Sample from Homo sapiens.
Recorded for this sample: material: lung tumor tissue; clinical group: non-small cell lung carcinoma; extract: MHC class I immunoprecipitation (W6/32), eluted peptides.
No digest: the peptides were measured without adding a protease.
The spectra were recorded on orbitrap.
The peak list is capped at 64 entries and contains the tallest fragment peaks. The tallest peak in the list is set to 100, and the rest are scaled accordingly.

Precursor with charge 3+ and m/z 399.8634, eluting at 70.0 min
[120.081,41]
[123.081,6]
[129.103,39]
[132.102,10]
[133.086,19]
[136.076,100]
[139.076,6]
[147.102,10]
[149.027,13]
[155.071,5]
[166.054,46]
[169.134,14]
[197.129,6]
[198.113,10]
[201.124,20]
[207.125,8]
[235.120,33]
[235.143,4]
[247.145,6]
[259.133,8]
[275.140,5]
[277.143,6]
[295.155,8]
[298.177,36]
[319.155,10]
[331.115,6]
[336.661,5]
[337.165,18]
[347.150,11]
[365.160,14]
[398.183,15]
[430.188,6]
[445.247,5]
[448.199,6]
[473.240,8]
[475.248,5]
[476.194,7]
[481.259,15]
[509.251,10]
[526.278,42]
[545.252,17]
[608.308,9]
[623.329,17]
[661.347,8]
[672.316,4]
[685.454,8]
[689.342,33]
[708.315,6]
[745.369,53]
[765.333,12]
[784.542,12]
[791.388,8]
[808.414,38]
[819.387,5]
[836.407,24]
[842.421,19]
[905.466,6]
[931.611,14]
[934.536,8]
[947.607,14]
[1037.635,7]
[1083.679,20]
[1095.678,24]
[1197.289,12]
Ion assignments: y1 = 166.054 | y4 = 509.251 | y5 = 672.316 | b4 = 526.278 | b5 = 689.342 | b6 = 836.407 | y2-64 = 201.124 | y3-64 = 298.177 | y4-64 = 445.247 | y5-64 = 608.308 | y6-64 = 745.369 | y7-64 = 842.421 | b2-17 = 275.140 | b5-17^2+ = 336.661 | b6-17 = 819.387 | a5 = 661.347 | a6 = 808.414 | int. YPH = 398.183 | int. HYF = 448.199 | int. PHYF = 545.252 | immonium F = 120.081 | immonium Y = 136.076
Potential peptides:
* KYPHYFPVM(+15.99) | confident
PTMs: oxidation on M9 | Calculated mass: 1196.5689 Da | Error: -0.4 ppm | Cleavages seen: 4 of 8 | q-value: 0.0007 | Protein match: Neurolysin, mitochondrial (NLN, Q9BYT8) | Protein's organism: Homo sapiens | Precursor neutral mass: 1196.568 Da